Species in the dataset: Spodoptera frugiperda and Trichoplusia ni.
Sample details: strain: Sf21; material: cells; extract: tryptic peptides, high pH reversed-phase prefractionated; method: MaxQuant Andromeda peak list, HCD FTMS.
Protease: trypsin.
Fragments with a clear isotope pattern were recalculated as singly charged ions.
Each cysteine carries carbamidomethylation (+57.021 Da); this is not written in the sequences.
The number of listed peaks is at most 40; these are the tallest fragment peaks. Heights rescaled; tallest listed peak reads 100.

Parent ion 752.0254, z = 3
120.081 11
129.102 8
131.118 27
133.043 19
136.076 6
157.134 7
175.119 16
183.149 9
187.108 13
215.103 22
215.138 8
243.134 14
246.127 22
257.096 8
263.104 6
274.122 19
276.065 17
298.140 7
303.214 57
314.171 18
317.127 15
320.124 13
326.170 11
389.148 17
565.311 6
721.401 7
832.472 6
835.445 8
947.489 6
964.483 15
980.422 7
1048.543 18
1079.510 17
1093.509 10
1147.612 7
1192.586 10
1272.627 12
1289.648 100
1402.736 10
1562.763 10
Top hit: LCDFGVCLPLDENGVFDKR, probability 0.99
Formula: C98H152N26O31S2
Error: -0.6 ppm
Matched intensity: 67%
Cleavages seen: 13 of 18
Observed mass: 2253.054 Da
Residues whose order the peaks leave open: L1-C2, F4-V6, G14-V15, F16-D17
Peak identities:
1289.648: y11+
303.214: y2+
246.127: a2+
274.122: b2+
133.043: immonium C(cam)
276.065: internal CD
1079.510: y9+
389.148: b3+
175.119: y1+
317.127: internal GVC
964.483: y8+
320.124: internal DFG
1272.627: y11-NH3+
120.081: immonium F
326.170: internal PLD
1402.736: y12+
1562.763: y13+
1192.586: y10+
835.445: y7+
721.401: y6+
565.311: y4+
263.104: internal DF